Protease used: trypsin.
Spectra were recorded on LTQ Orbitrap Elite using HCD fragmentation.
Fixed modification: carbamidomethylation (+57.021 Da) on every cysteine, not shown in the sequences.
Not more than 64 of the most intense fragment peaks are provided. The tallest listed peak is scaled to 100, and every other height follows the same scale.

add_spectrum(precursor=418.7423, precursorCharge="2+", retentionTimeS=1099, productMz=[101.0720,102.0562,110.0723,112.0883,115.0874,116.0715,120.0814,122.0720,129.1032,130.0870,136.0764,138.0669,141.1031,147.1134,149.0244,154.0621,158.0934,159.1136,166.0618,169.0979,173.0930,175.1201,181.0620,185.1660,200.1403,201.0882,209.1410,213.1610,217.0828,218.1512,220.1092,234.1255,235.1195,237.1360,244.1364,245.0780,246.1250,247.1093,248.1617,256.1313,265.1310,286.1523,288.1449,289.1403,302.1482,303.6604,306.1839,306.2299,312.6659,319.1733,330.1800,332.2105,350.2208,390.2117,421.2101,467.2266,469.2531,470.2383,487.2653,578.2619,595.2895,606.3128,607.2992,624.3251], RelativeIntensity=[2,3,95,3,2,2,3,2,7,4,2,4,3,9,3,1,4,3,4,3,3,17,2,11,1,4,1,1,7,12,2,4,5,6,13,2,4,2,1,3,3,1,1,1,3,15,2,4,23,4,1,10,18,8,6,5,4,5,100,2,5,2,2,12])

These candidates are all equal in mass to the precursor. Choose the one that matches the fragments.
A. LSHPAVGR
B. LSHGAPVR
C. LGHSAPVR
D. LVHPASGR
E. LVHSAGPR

Answer: D (LVHPASGR).

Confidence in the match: confident, 99%
Assigned peaks: 487.27: y5, 110.07: immonium H, 312.67: y6(2+), 350.22: b3, 175.12: y1, 303.66: y6-18(2+), 244.14: y5(2+), 624.33: y6, 185.17: a2, 332.21: b3-18, 390.21: y4, 237.14: int(VH), 470.24: y5-17, 235.12: int(HP), 158.09: y1-17, 319.17: y3, 469.25: y5-18, 169.10: int(PA), 256.13: int(PAS), 302.15: y3-17, 112.09: immonium R-17, 141.10: int(PA-28), 607.30: y6-17, 606.31: y6-18, 213.16: b2, 209.14: int(VH-28)